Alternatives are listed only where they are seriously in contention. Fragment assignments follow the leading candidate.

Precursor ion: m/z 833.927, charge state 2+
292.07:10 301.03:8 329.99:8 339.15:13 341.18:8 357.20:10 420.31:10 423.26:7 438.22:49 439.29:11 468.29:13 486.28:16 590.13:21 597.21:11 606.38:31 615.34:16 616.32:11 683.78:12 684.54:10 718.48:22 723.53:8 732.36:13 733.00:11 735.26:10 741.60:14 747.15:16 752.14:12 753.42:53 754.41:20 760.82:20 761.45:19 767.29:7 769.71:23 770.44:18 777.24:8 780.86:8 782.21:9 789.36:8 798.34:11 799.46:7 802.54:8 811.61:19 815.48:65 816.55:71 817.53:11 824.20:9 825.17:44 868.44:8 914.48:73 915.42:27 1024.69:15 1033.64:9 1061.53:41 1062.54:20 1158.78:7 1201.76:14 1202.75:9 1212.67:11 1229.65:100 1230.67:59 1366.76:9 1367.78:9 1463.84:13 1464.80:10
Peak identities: 341.18 y2 +H[Carbamidomethyl]K, 438.22 y3 +P, 606.38 y5 +PA, 753.42 y6 +F, 868.44 y7 +D, 1024.69 y8 +R, 1366.76 y11 +TQI, 777.24 y12^2 +W, 301.03 b2 +NW, 799.46 b6, 914.48 b7 +D, 1061.53 b8 +F, 1158.78 b9 +P, 1229.65 b10 +A, 420.31 y3-18, 1212.67 b10-17, 615.34 a5, 825.17 parent-18^2, 439.29 y3 isotope, 754.41 y6 isotope, 915.42 b7 isotope, 1062.54 b8 isotope, 1230.67 b10 isotope, 1367.78 y11 isotope
Candidate sequences:
1. NWTQIRDFPAPH[Carbamidomethyl]K, 70%
Neutral mass: 1665.839 Da

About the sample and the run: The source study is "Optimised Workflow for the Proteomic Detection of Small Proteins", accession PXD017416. The origin of the sample is Bacillus subtilis subsp. subtilis str. 168. Experimental condition: strain: 168 trp+; material: cells (intracellular proteins); extract: Lys-C digest; method: LTQ Orbitrap Elite, CID. Precursor fragmentation: CID. Fragment m/z values are accurate only to about 0.5.